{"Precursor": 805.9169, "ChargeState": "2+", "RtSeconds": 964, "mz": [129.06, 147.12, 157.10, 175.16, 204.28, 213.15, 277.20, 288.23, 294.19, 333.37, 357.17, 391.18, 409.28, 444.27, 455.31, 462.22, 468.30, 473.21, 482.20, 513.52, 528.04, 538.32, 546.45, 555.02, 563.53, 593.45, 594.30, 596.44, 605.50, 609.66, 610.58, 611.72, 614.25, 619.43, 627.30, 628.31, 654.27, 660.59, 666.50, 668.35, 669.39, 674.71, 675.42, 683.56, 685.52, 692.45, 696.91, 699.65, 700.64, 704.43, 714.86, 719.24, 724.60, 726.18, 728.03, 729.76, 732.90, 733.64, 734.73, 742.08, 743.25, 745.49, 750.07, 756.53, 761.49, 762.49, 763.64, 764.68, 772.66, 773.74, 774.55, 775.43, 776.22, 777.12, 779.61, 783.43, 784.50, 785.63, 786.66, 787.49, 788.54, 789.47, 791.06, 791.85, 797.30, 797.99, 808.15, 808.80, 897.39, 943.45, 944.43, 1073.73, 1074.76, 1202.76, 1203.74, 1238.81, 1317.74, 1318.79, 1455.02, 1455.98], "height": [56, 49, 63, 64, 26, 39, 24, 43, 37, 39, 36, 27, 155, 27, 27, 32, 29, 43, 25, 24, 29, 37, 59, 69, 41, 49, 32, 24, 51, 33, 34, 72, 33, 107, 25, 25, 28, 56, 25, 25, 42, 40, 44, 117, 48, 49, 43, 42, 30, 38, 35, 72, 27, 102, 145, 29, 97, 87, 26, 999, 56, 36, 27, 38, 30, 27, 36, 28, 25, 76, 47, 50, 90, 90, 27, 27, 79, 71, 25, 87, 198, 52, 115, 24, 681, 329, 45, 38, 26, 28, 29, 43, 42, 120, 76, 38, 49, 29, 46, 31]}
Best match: RHDEATRLEEQVK
Chance of being right: 99%
Chemical formula: C66H111N23O24 | Calculated monoisotopic mass: 1609.8172 Da | Mass error: +1.3 ppm | Backbone bonds with an ion: 8 of 12 | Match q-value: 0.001 | Organism: Toxoplasma gondii | Precursor neutral mass: 1609.819 Da
Matched peaks: {"y1": 147.12, "y6": 745.49, "y9": 1073.73, "y10": 1202.76, "y11": 1317.74, "y12++": 728.03, "b2": 294.19, "b3": 409.28, "b4": 538.32, "b10++": 619.43, "b11++": 683.56, "b12++": 732.90, "y3-NH3": 357.17, "b2-NH3": 277.20, "b3-H2O": 391.18, "b6-H2O": 692.45, "prec-H2O++": 797.30, "y10 isotope": 1203.74, "y11 isotope": 1318.79}

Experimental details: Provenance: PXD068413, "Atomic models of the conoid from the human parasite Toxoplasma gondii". The material is from Toxoplasma gondii. The proteins were cleaved with trypsin. Instrument used: Orbitrap Eclipse. Fragment masses are of low resolution, good to about 0.5 m/z.